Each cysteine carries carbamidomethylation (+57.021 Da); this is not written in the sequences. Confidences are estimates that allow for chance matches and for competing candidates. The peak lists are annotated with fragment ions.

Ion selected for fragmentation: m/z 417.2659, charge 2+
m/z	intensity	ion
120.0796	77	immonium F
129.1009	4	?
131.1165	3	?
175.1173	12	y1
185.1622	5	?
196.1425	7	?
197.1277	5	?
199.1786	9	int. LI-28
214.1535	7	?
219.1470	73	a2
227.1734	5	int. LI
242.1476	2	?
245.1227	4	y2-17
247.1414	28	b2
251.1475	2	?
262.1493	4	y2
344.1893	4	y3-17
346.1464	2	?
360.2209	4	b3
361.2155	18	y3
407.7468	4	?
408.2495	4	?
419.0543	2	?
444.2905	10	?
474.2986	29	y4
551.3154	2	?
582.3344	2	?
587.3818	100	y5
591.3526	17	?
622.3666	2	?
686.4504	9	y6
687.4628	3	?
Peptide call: FVLIVSR
Confidence: 0.99
Next best: none
Calculated mass: 832.5171 Da | Mass error: +0.2 ppm | Bond coverage: 6 of 6 | Neutral mass: 832.517 Da

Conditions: The digesting enzyme was trypsin. Mass spectrometer: Orbitrap Exploris 480. Fragmentation method: HCD.